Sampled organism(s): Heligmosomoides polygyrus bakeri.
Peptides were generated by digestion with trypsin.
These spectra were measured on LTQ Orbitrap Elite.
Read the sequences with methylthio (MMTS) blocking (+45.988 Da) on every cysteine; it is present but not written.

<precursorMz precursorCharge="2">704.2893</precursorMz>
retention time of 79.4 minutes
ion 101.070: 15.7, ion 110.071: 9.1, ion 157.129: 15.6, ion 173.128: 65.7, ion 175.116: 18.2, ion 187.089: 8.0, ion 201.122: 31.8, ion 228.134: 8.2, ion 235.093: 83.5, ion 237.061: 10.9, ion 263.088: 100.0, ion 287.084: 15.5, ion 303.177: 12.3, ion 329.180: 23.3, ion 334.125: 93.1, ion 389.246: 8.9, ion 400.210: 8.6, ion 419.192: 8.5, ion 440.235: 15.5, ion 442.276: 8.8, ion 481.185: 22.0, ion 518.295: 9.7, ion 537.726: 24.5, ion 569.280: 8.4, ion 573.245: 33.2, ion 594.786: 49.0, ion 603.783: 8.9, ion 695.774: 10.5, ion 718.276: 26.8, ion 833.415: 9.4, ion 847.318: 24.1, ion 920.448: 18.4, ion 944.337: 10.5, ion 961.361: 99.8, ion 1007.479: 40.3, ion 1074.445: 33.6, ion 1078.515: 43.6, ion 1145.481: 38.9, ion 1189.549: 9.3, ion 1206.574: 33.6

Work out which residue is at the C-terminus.
R = arginine.

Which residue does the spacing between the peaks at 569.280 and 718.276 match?
Delta = 148.996; match: cysteine (C) with methylthio (MMTS) blocking (residue mass 148.997).

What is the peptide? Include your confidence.
CLAINECEHQR
Reliability: very likely

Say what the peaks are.
imm Q at 101.07; imm H at 110.07; y1 at 175.12; internal IN at 228.13; a2 at 235.09; b2 at 263.09; y2 at 303.18; b3 at 334.13; y3 at 440.24; y7^2 at 481.19; y8^2 at 537.73; y4 at 569.28; y9^2 at 573.25; prec-17^2 at 695.77; y5 at 718.28; y6 at 847.32; y7-17 at 944.34; y7 at 961.36; y8 at 1074.45; y9 at 1145.48

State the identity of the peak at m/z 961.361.
For m/z 961.361, the assignment is y7: the last 7 residues (NECEHQR), charge 1+.